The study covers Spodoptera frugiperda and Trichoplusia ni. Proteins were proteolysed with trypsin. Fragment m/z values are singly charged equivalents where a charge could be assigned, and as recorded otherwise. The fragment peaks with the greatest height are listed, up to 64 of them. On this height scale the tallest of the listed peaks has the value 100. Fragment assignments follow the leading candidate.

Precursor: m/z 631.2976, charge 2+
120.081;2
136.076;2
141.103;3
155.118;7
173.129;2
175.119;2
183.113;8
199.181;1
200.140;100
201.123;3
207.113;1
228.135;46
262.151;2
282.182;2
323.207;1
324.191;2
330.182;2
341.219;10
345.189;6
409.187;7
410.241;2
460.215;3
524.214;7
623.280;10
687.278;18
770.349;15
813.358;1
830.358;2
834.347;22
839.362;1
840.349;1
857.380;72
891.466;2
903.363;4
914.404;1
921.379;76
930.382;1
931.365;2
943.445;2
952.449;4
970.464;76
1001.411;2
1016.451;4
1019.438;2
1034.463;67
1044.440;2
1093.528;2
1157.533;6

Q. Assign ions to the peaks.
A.
175.119,y1
262.151,y2
409.187,y3
524.214,y4
687.278,y5
834.347,y6
921.379,y7
1034.463,y8
228.135,b2
341.219,b3
345.189,y3-CH4SO
460.215,y4-CH4SO
623.280,y5-CH4SO
770.349,y6-CH4SO
857.380,y7-CH4SO
903.363,y7-H2O
970.464,y8-CH4SO
1016.451,y8-H2O
323.207,b3-H2O
324.191,b3-NH3
410.241,b4-H2O
200.140,a2
173.129,internal IS-CO
183.113,internal IS-H2O
201.123,internal IS
120.081,immonium F
136.076,immonium Y

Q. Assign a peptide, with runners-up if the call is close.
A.
- NIISFYDM(ox)SR	0.99